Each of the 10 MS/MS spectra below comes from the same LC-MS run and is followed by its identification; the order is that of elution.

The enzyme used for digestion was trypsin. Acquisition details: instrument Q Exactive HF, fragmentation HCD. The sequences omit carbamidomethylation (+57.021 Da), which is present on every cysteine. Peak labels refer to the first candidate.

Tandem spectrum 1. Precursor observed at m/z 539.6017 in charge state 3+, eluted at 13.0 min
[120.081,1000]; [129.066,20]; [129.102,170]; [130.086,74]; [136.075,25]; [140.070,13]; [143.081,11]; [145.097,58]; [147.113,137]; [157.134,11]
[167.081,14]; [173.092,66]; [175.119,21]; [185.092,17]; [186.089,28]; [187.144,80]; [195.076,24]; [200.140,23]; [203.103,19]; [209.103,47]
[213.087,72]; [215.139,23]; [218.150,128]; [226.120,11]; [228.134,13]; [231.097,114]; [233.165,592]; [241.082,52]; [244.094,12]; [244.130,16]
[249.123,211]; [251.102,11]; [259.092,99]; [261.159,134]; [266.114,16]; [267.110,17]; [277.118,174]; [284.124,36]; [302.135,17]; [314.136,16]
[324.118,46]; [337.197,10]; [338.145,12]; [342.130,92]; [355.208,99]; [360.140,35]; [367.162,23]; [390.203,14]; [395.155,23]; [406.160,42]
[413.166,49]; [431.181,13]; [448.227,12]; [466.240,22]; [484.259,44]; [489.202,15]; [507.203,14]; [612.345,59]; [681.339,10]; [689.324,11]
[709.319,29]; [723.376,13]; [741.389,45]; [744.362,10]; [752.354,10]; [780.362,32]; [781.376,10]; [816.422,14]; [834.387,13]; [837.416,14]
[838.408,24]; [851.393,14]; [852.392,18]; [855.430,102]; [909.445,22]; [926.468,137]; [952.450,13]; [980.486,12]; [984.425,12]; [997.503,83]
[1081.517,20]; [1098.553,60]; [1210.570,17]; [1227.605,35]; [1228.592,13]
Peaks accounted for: 120.08 is imm(F), 233.17 is a(2), 249.12 is int(FE-CO), 277.12 is int(FE), 129.10 is y(1)-H2O, 926.47 is y(8), 147.11 is y(1), 261.16 is b(2), 218.15 is y(2), 231.10 is int(ET), 855.43 is y(7), 355.21 is y(3), 259.09 is int(EE), 342.13 is int(EET-H2O), 997.50 is y(9), 130.09 is y(1)-NH3, 213.09 is int(ET-H2O), 173.09 is int(TA), 1098.55 is y(10), 612.35 is y(5), 145.10 is int(TA-CO), 241.08 is int(EE-H2O), 209.10 is int(HA), 741.39 is y(6), 406.16 is int(FEE), 284.12 is int(ETA-H2O), 1227.61 is y(11), 360.14 is int(EET), 186.09 is int(AN), 838.41 is y(7)-NH3, 200.14 is y(2)-H2O, 909.45 is y(8)-NH3, 466.24 is y(4)-H2O, 1081.52 is y(10)-NH3, 203.10 is int(ET-CO), 302.14 is int(ETA), 1210.57 is y(11)-NH3, 267.11 is int(EH), 244.13 is int(TAA), 390.20 is b(3), 837.42 is y(7)-H2O, 723.38 is y(6)-H2O, 338.15 is int(EHA), 244.09 is int(NE), 980.49 is y(9)-NH3, 226.12 is int(TAA-H2O), 143.08 is int(AA), 337.20 is y(3)-H2O, 744.36 is b(7)-H2O, 752.35 is y(13)++
Suggested sequence: IFEETAANEKEHAK
Probability: 99%
Intensity explained: 85%

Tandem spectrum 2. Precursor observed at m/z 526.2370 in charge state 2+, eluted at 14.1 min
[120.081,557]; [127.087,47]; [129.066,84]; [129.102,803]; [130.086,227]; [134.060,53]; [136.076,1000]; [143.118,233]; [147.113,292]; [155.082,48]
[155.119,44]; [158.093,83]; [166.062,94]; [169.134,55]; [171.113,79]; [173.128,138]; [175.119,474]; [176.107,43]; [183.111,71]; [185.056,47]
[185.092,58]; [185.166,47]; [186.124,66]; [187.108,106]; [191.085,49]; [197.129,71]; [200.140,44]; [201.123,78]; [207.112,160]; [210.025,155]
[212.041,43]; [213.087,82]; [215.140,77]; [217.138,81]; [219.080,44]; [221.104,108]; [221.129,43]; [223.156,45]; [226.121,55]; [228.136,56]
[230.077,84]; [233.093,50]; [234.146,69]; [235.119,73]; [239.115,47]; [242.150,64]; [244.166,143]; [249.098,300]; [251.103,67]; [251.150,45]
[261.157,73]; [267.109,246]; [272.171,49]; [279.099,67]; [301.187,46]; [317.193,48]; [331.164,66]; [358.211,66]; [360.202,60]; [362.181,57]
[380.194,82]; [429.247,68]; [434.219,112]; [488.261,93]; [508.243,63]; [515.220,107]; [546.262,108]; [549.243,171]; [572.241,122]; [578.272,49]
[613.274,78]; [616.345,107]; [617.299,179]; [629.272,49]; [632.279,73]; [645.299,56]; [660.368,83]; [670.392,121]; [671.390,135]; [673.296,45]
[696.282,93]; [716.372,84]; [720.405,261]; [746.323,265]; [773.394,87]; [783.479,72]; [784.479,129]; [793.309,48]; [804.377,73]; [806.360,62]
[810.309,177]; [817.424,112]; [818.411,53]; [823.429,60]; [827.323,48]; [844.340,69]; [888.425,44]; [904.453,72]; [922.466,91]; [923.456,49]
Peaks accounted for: 175.12 is y(1), 746.32 is y(6)-CH4SO, 549.24 is y(4), 434.22 is y(3), 696.28 is y(5), 129.07 is b(2), 158.09 is y(1)-NH3, 632.28 is y(5)-CH4SO, 242.15 is b(3)
Suggested sequence: AGINM[Oxidation]DCVR
Probability: 90%
Intensity explained: 12%
Apparently also in the isolation window: EHILQAGGPK [z=2] - 147.11 is y(1), 244.17 is y(2), 267.11 is b(2), 301.19 is y(3), 358.21 is y(4), 380.19 is b(3), 429.25 is y(5), 670.39 is y(7)

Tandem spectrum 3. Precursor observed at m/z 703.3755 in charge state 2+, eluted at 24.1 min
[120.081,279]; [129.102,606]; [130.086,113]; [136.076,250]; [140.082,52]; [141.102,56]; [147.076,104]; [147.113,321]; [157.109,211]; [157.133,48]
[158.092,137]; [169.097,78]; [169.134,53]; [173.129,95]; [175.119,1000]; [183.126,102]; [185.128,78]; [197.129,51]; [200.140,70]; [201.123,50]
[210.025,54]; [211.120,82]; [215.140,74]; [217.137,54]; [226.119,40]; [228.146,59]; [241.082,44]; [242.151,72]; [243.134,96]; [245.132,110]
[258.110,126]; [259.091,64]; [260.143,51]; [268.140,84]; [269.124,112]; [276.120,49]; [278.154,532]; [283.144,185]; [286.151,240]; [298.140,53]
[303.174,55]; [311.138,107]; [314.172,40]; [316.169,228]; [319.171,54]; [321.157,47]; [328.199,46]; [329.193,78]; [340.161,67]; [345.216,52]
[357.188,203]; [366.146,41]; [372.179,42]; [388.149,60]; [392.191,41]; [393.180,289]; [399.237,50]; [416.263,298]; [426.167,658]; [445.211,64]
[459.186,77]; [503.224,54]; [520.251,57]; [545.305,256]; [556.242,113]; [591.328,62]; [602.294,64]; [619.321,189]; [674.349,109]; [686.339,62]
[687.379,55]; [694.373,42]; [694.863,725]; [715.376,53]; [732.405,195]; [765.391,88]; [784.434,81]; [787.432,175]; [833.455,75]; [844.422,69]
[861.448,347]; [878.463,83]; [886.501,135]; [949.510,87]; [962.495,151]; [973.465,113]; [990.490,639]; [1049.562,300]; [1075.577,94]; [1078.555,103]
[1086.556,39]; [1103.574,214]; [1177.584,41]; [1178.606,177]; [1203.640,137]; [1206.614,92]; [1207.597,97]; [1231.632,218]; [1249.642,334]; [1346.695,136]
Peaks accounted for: 175.12 is y(1), 694.86 is p-NH3++, 990.49 is b(8), 861.45 is b(7), 1249.64 is y(10), 1049.56 is y(8), 416.26 is y(3), 545.31 is y(4), 136.08 is imm(Y), 286.15 is y(2)-NH3, 1231.63 is b(10), 1103.57 is b(9), 157.11 is y(1)-H2O, 357.19 is b(3), 732.41 is b(6), 619.32 is b(5), 1178.61 is y(9), 787.43 is y(6), 962.50 is a(8), 1203.64 is a(10), 158.09 is y(1)-NH3, 886.50 is y(7), 973.47 is b(8)-NH3, 674.35 is y(5), 243.13 is int(IE), 1075.58 is a(9), 211.12 is b(2)-NH3, 329.19 is a(3), 833.46 is a(7), 215.14 is int(IE-CO), 242.15 is int(IQ), 844.42 is b(7)-NH3, 340.16 is b(3)-NH3, 602.29 is b(5)-NH3, 259.09 is int(EE), 591.33 is a(5), 228.15 is b(2), 520.25 is b(4), 303.17 is y(2), 503.22 is b(4)-NH3, 715.38 is b(6)-NH3, 399.24 is y(3)-NH3, 241.08 is int(EE-H2O), 694.37 is p-H2O++, 372.18 is int(IEE), 1086.56 is b(9)-NH3
Suggested sequence: RAEYVIEEIQR
Probability: 99%
Intensity explained: 56%

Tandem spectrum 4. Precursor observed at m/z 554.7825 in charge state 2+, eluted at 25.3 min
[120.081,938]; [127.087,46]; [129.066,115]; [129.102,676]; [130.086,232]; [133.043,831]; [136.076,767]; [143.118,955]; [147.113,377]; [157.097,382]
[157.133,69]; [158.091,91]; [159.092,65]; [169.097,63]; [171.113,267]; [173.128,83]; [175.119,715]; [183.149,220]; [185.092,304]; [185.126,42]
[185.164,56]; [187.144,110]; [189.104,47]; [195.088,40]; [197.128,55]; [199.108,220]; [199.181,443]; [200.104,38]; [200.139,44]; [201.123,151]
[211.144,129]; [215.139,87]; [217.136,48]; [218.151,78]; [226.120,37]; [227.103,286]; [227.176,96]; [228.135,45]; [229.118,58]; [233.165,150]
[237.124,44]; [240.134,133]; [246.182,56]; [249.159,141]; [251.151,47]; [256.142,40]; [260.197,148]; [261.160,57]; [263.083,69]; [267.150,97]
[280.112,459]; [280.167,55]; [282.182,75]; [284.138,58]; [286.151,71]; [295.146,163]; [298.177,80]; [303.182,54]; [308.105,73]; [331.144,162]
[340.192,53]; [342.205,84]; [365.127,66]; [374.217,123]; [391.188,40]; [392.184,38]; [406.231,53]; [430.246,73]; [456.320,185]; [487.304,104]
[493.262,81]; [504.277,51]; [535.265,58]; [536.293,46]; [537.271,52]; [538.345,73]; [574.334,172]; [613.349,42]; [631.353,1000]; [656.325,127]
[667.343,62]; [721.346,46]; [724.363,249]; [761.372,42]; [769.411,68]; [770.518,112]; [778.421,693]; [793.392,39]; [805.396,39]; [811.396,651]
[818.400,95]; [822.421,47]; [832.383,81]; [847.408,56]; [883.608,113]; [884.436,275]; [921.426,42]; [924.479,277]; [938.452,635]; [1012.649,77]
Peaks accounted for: 631.35 is y(6), 143.12 is a(2), 120.08 is imm(F), 133.04 is imm(C(cam)), 175.12 is y(1), 778.42 is y(7), 938.45 is y(8), 171.11 is b(2), 574.33 is y(5), 331.14 is b(3), 374.22 is y(3), 487.30 is y(4), 158.09 is y(1)-NH3, 286.15 is y(2)-NH3, 365.13 is int(CFG), 921.43 is y(8)-NH3, 613.35 is y(6)-H2O
Suggested sequence: AVCFGSLAQR
Probability: 99%
Intensity explained: 39%

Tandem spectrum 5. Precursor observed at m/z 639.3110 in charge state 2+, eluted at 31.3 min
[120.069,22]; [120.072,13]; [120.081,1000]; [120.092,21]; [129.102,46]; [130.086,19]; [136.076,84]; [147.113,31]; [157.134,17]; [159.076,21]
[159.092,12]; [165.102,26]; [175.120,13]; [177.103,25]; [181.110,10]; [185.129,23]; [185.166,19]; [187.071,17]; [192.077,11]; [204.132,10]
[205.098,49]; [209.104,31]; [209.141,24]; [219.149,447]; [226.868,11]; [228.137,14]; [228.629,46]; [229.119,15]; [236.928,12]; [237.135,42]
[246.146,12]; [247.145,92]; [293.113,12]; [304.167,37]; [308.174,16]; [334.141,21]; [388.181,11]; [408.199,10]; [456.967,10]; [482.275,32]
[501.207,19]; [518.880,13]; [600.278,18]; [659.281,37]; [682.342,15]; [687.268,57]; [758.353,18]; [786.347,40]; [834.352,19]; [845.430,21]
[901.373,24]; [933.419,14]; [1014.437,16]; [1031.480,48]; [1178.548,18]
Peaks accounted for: 120.08 is imm(F), 219.15 is a(2), 247.15 is b(2), 136.08 is imm(Y), 205.10 is int(FG), 1031.48 is y(9), 237.14 is int(HV), 304.17 is b(3), 482.28 is y(4), 209.10 is int(AH), 177.10 is int(FG-CO), 209.14 is int(HV-CO), 334.14 is int(FGE), 159.08 is int(GE-CO), 845.43 is y(7), 1178.55 is y(10), 187.07 is int(GE), 1014.44 is y(9)-NH3, 308.17 is int(AHV), 682.34 is y(6), 229.12 is y(2)-NH3, 933.42 is b(8), 228.14 is y(2)-H2O, 246.15 is y(2), 293.11 is int(EY), 181.11 is int(AH-CO)
Suggested sequence: VFGEYEAHVNL
Probability: 99%
Intensity explained: 77%

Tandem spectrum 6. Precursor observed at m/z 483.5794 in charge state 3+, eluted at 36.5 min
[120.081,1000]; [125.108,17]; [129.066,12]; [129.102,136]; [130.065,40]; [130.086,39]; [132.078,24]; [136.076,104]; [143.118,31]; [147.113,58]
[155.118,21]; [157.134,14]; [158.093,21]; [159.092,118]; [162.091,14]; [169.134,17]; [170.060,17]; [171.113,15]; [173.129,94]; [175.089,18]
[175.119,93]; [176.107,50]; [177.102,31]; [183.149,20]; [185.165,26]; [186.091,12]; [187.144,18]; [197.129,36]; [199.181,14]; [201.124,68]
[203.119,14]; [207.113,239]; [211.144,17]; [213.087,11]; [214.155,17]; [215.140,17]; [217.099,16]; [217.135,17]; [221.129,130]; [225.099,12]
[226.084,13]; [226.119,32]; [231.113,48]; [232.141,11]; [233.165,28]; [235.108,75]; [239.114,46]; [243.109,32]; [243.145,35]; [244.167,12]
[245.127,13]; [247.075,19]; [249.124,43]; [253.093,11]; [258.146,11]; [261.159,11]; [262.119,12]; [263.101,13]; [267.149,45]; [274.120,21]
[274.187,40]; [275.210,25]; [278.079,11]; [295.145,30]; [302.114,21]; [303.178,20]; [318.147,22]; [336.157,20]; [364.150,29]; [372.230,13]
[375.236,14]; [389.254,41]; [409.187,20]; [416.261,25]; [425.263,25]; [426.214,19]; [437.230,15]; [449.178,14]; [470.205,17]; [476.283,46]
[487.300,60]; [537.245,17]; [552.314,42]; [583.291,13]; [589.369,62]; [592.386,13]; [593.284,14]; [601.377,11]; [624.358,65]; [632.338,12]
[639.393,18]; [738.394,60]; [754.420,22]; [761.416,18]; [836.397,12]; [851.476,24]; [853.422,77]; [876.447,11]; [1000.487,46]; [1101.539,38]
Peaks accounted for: 120.08 is imm(F), 207.11 is int(SF-CO), 129.10 is y(1)-H2O, 221.13 is int(FT-CO), 159.09 is imm(W), 136.08 is imm(Y), 173.13 is a(2), 853.42 is y(6), 235.11 is int(SF), 201.12 is b(2), 738.39 is y(5), 147.11 is y(1), 231.11 is int(FT-H2O), 1000.49 is y(7), 249.12 is int(FT), 552.31 is y(4), 389.25 is y(3), 130.09 is y(1)-NH3, 1101.54 is y(8), 243.15 is int(NK), 364.15 is int(TFD), 275.21 is y(2), 318.15 is int(SFT-H2O), 302.11 is int(DW), 274.12 is int(DW-CO), 336.16 is int(SFT), 217.10 is int(SF-H2O), 263.10 is int(FD), 836.40 is y(6)-NH3
Suggested sequence: LSFTFDWYNKK
Probability: 99%
Intensity explained: 62%

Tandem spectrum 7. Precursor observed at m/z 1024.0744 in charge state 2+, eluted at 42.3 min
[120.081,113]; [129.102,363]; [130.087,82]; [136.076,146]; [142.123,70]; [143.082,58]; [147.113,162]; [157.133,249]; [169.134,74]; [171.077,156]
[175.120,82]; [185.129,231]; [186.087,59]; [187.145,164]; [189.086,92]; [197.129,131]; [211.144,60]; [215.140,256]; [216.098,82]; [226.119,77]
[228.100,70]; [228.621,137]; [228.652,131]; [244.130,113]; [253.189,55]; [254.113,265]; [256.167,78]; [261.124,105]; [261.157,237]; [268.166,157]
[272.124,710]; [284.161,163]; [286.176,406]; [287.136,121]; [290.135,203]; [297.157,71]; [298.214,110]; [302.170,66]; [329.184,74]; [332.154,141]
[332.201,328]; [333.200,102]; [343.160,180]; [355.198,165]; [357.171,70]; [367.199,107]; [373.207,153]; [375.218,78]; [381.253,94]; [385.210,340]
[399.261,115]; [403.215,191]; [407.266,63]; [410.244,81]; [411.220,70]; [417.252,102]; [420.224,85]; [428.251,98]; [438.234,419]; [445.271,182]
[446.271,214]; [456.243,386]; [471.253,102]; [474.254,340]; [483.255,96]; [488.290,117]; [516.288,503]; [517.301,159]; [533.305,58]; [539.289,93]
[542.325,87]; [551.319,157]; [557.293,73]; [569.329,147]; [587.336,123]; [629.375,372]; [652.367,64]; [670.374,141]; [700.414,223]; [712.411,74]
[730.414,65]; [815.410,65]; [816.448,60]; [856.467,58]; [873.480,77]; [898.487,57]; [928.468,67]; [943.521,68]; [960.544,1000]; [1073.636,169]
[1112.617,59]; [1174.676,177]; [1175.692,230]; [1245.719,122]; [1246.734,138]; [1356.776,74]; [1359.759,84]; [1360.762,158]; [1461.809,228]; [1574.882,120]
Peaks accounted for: 960.54 is y(9), 272.12 is b(3)-H2O, 286.18 is int(TLA), 456.24 is b(5)-H2O, 129.10 is y(1)-H2O, 474.25 is b(5), 385.21 is b(4)-H2O, 261.16 is y(2), 290.14 is b(3), 403.22 is b(4), 445.27 is y(4), 1174.68 is y(11), 1073.64 is y(10), 284.16 is int(STL-H2O), 147.11 is y(1), 268.17 is int(TLA-H2O), 171.08 is b(2)-H2O, 373.21 is int(STLA), 569.33 is b(6)-H2O, 136.08 is imm(Y), 670.37 is b(7)-H2O, 587.34 is b(6), 1245.72 is y(12), 287.14 is int(TNA), 399.26 is int(TLAL), 244.13 is y(2)-NH3, 298.21 is int(LAL), 428.25 is y(4)-NH3, 189.09 is b(2), 1359.76 is y(13), 130.09 is y(1)-NH3, 256.17 is int(ALA), 873.48 is b(9), 943.52 is y(9)-NH3, 302.17 is int(STL)
Suggested sequence: TSTLALTNATLPYALAIANK
Probability: 99%
Intensity explained: 46%

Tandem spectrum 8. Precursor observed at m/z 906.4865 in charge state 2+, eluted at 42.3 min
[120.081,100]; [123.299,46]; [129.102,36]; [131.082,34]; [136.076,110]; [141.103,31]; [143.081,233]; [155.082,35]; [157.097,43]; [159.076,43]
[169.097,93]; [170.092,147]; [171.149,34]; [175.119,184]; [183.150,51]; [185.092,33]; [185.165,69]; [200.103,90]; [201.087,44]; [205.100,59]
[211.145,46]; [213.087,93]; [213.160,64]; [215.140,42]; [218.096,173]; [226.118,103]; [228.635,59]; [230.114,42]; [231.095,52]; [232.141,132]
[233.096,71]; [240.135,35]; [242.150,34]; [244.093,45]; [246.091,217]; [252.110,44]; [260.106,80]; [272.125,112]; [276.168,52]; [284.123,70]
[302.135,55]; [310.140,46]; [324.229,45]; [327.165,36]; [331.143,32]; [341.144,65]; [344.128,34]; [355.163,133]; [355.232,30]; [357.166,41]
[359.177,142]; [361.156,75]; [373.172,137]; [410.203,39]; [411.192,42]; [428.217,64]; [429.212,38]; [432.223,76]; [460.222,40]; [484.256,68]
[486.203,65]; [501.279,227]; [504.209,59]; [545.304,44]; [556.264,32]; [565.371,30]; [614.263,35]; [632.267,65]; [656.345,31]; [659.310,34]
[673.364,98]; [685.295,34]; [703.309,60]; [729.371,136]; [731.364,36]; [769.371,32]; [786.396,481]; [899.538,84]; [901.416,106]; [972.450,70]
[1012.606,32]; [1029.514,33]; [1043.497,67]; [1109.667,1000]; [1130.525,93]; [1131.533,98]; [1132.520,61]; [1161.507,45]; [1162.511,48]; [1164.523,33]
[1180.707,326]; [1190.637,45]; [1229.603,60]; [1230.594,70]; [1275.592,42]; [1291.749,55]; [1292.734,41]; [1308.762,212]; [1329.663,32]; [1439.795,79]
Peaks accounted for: 1109.67 is y(10), 1180.71 is y(11), 143.08 is b(2), 1308.76 is y(12), 175.12 is y(1), 373.17 is b(4), 355.16 is b(4)-H2O, 232.14 is y(2), 272.13 is b(3), 673.36 is y(6), 899.54 is y(8), 1439.80 is y(13), 432.22 is y(4), 361.16 is int(TMQ), 284.12 is int(AET-H2O), 632.27 is b(6), 486.20 is b(5)-H2O, 703.31 is b(7), 504.21 is b(5), 1291.75 is y(12)-NH3, 302.14 is int(AET), 324.23 is int(PII), 545.30 is y(5), 614.26 is b(6)-H2O, 685.30 is b(7)-H2O, 1012.61 is y(9), 331.14 is int(MQA), 656.35 is y(6)-NH3, 565.37 is int(PIIIQ), 355.23 is int(IIQ)
Suggested sequence: AAETMQAPIIIQIAEGR
Probability: 99%
Intensity explained: 42%

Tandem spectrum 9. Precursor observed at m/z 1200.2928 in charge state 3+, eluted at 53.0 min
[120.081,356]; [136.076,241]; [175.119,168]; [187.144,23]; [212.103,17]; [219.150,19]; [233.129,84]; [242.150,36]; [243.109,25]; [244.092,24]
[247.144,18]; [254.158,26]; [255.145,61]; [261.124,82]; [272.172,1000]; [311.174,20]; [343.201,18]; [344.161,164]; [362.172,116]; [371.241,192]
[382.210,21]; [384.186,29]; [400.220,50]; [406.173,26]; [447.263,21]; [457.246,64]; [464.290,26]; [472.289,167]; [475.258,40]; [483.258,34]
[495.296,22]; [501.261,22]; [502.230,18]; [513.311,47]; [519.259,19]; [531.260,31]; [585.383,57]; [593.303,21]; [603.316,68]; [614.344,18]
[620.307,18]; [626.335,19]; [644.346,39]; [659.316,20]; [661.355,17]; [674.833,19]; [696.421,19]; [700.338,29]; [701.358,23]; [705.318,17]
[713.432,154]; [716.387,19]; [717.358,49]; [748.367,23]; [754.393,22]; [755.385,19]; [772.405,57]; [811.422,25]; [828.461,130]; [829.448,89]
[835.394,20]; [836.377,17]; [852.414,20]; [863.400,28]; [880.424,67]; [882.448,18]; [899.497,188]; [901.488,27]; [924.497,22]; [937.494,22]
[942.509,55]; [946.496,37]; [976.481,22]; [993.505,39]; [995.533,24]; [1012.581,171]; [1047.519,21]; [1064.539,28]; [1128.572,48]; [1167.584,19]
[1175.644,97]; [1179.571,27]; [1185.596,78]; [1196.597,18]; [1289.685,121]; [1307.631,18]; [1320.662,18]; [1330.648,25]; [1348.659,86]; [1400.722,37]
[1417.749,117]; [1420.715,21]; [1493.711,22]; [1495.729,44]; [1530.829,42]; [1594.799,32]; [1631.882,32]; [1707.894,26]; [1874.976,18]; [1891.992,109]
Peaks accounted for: 272.17 is y(2), 120.08 is imm(F), 136.08 is imm(Y), 371.24 is y(3), 899.50 is y(8), 1012.58 is y(9), 175.12 is y(1), 472.29 is y(4), 344.16 is int(PYT-H2O), 713.43 is y(6), 828.46 is y(7), 1289.69 is y(11), 1417.75 is y(12), 362.17 is int(PYT), 1891.99 is y(16), 1175.64 is y(10), 1348.66 is b(14), 233.13 is int(PY-CO), 261.12 is int(PY), 1185.60 is b(13), 603.32 is int(PYTIQ), 255.15 is y(2)-NH3, 772.41 is b(8), 942.51 is b(10), 400.22 is b(5), 717.36 is int(PYTIQN), 1128.57 is b(12), 1495.73 is b(15), 1530.83 is y(13), 475.26 is int(LPYT), 644.35 is b(7), 946.50 is y(16)++, 1400.72 is y(12)-NH3, 242.15 is b(3), 1594.80 is b(16), 1631.88 is y(14), 406.17 is int(QNY), 1707.89 is b(17), 811.42 is b(9)-H2O, 1330.65 is b(14)-H2O, 243.11 is int(QN), 244.09 is int(DQ), 995.53 is b(11)-H2O, 495.30 is b(6)-H2O, 924.50 is b(10)-H2O, 754.39 is b(8)-H2O, 937.49 is y(16)-H2O++, 382.21 is b(5)-H2O, 311.17 is b(4)-H2O, 1167.58 is b(13)-H2O, 626.34 is b(7)-H2O, 219.15 is int(FV-CO), 519.26 is int(IQNY), 343.20 is int(TIQ), 1320.66 is y(23)-NH3++, 247.14 is int(FV), 1874.98 is y(16)-NH3
Suggested sequence: LGASALMQGLADGYFVLPYTIQNYLADQITVPR
Probability: 99%
Intensity explained: 81%

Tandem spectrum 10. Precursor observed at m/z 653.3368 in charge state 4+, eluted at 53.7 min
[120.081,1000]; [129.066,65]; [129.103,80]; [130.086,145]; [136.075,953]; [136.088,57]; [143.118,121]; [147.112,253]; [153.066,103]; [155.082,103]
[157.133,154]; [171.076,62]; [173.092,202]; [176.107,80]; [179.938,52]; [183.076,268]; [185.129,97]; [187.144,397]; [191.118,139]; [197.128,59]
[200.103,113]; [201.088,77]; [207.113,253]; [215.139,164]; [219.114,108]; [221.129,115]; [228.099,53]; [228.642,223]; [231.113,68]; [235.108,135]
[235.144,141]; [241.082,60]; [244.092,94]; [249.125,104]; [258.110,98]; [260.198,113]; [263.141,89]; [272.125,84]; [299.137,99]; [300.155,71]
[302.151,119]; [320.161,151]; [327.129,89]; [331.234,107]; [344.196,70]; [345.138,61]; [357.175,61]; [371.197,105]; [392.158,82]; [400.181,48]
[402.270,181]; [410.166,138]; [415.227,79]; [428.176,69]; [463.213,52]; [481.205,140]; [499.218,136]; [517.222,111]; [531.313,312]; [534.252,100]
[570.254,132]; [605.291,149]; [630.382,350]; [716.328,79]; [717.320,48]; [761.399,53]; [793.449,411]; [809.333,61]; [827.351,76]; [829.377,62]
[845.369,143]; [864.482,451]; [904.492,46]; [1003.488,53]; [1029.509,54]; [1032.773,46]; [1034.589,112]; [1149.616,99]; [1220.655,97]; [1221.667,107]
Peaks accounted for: 120.08 is imm(F), 136.08 is imm(Y), 864.48 is y(8), 793.45 is y(7), 187.14 is int(TI-CO), 630.38 is y(6), 531.31 is y(5), 183.08 is b(2)-H2O, 207.11 is int(AY-CO), 147.11 is y(1), 173.09 is a(2), 402.27 is y(4), 215.14 is int(TI), 157.13 is int(IA-CO), 320.16 is int(AFT), 130.09 is y(1)-NH3, 845.37 is b(9), 235.14 is int(YV-CO), 191.12 is int(AF-CO), 499.22 is b(6)-H2O, 235.11 is int(AY), 570.25 is b(7)-H2O, 302.15 is int(AFT-H2O), 221.13 is int(FT-CO), 200.10 is int(AQ), 260.20 is y(2), 1034.59 is y(10), 517.22 is b(6), 219.11 is int(AF), 1221.67 is y(12) isotope, 331.23 is y(3), 249.13 is int(FT), 1149.62 is y(11), 258.11 is b(3), 1220.66 is y(12), 185.13 is int(IA), 244.09 is int(ADG), 263.14 is int(YV), 327.13 is b(4)-H2O, 272.13 is int(EAA), 129.10 is y(1)-H2O, 716.33 is b(8), 201.09 is b(2), 827.35 is b(9)-H2O, 300.16 is int(IAD), 428.18 is b(5)-H2O, 231.11 is int(FT-H2O), 129.07 is int(AG), 345.14 is b(4), 357.18 is int(IADG), 197.13 is int(TI-H2O), 400.18 is int(AAQE)
Suggested sequence: EAGSTAAQEIAFTIADGIAYVEAAIK
Probability: 99%
Intensity explained: 80%